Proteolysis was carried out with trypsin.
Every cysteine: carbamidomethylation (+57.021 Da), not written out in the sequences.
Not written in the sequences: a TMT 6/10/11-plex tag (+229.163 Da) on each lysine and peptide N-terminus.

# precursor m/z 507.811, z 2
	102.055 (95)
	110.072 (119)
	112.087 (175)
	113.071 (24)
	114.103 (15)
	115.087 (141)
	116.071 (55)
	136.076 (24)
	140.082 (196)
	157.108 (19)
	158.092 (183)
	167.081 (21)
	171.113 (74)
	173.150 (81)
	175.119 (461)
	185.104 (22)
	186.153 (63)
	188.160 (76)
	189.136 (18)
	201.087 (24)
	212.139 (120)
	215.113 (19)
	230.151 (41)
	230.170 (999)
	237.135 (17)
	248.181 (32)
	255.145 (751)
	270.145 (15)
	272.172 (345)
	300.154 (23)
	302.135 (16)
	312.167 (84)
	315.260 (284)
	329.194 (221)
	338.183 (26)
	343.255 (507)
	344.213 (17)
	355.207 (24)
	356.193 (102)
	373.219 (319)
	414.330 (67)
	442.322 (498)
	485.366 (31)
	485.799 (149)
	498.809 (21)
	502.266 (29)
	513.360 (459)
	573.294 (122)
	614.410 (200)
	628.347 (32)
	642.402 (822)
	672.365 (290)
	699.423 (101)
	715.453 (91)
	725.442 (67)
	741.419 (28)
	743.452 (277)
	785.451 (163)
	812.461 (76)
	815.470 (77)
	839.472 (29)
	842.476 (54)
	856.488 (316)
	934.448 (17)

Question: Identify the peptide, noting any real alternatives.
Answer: LVAETPR
Confidence in the match: 99%

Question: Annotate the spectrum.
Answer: immonium E = 102.055 | immonium R-NH3 = 112.087 | y1-H2O = 157.108 | y1-NH3 = 158.092 | int VA = 171.113 | y1 = 175.119 | int AE = 201.087 | intact tag = 230.170 | y2-NH3 = 255.145 | y2 = 272.172 | int VAE = 300.154 | int AET = 302.135 | a1 = 315.260 | b1 = 343.255 | y3-H2O = 355.207 | y3-NH3 = 356.193 | y3 = 373.219 | a2 = 414.330 | b2 = 442.322 | a3 = 485.366 | p-H2O++ = 498.809 | y4 = 502.266 | b3 = 513.360 | y5 = 573.294 | a4 = 614.410 | b4 = 642.402 | y6 = 672.365 | a5 = 715.453 | b5-H2O = 725.442 | b5 = 743.452